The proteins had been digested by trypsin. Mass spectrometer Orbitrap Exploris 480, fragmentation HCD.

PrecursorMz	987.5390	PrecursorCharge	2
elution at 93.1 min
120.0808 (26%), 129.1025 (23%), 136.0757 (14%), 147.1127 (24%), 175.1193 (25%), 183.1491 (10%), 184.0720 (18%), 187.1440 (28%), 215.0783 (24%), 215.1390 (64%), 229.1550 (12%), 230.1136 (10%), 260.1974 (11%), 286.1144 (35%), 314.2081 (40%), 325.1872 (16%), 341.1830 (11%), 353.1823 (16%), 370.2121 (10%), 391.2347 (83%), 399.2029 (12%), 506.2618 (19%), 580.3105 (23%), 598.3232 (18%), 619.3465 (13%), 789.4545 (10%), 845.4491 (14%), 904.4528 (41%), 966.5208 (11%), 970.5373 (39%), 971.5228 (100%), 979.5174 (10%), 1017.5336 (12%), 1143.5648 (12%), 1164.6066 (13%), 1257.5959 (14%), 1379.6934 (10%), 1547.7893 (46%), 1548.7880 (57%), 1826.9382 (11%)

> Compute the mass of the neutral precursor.
A neutral mass of 1973.063 Da follows from (m/z − 1.00728) × 2.

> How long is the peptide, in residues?
Length: 17 residues.

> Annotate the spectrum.
175.1193 y1 +R, 904.4528 y7, 1017.5336 y8 +L, 1164.6066 y9 +F, 1379.6934 y11 +SQ, 1547.7893 y13 +PA, 215.1390 b2 +TI, 314.2081 b3 +V, 187.1440 a2, 120.0808 F immonium, 1548.7880 y13 isotope

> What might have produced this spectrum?
TIVLPASQFLPENLEFR, 99%

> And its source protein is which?
Vacuolar protein sorting-associated protein 74 (VPS74, A0ABP0BCP9, Sporothrix eucalyptigena), residues 242 to 258; it is shared, with other genes numbering 1.

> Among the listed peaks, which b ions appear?
b2 and b3.